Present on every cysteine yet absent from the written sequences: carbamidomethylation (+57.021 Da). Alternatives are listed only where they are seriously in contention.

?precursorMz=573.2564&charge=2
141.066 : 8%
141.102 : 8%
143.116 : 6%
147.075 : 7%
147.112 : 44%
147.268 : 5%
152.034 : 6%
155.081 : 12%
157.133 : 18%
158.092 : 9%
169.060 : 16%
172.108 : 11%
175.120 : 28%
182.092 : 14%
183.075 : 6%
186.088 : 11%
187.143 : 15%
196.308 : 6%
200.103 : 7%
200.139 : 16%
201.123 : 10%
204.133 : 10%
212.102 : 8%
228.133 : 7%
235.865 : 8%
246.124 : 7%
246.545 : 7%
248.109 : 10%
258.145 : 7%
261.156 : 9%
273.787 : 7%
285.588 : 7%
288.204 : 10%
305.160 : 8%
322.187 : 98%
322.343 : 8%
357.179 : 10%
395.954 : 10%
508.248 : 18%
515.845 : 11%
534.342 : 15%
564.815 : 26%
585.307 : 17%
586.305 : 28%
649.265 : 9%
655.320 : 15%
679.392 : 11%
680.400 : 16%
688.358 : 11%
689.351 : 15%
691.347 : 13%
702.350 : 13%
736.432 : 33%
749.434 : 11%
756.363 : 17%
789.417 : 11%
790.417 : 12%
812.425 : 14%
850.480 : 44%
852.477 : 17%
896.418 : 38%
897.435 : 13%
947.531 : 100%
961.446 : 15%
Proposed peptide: GQGM[Oxidation]TFADFR [almost certain, 99%]
Modified residues: oxidation on M4
Matched intensity: 21%
Backbone bonds with an ion: 6 of 9
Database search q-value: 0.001
Measured neutral mass: 1144.498 Da
Residues the ladder does not order: G1-Q2, G3-M4, A7-D8
Annotated peaks: 175.120 = y1, 322.187 = y2, 508.248 = y4, 655.320 = y5, 756.363 = y6, 186.088 = b2, 305.160 = y2-NH3, 169.060 = b2-NH3, 158.092 = a2

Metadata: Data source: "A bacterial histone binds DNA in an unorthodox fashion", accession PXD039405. The sample was digested using trypsin. The experiment used HCD for fragmentation.